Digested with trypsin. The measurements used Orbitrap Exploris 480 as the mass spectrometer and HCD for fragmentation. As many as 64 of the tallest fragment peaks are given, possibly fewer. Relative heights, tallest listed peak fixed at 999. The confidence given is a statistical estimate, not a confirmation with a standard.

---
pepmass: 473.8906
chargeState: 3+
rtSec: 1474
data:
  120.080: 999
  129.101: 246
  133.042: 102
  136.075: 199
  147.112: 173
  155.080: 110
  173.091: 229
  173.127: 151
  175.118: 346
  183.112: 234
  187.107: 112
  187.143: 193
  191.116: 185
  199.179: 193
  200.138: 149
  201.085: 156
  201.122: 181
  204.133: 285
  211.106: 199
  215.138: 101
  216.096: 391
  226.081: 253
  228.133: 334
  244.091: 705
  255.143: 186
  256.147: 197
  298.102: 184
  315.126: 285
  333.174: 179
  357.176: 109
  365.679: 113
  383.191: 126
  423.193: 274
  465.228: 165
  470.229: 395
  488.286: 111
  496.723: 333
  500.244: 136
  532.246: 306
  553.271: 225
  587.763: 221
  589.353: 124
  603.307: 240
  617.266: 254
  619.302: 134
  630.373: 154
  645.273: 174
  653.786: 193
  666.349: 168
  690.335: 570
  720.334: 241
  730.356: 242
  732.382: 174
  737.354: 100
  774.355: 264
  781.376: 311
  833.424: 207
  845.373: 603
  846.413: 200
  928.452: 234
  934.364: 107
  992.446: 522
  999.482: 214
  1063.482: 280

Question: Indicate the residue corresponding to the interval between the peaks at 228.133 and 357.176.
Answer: The gap comes to 129.043. The residue that fits is glutamate (E), residue mass 129.043.

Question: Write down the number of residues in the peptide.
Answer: Length: 12 residues.

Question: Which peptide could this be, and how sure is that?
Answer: INEAFDLM[Oxidation]HEGK, 99%

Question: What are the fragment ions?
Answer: {"147.112": "y1", "204.133": "y2", "333.174": "y3", "470.229": "y4", "617.266": "y5", "730.356": "y6", "365.679": "y6²⁺", "845.373": "y7", "423.193": "y7²⁺", "992.446": "y8", "496.723": "y8²⁺", "1063.482": "y9", "532.246": "y9²⁺", "653.786": "y11²⁺", "228.133": "b2", "357.176": "b3", "129.101": "y1-H2O", "187.107": "y2-NH3", "553.271": "y5-CH4SO", "666.349": "y6-CH4SO", "781.376": "y7-CH4SO", "928.452": "y8-CH4SO", "999.482": "y9-CH4SO", "500.244": "y9-CH4SO²⁺", "587.763": "y10-H2O²⁺", "645.273": "y11-NH3²⁺", "211.106": "b2-NH3", "200.138": "a2", "173.091": "int EA-CO", "201.085": "int EA", "216.096": "int NE-CO", "226.081": "int NE-H2O", "244.091": "int NE", "315.126": "int NEA", "120.080": "imm(F)"}

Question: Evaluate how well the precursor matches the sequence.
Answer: Expected m/z 473.8906; deviation 0.0 ppm.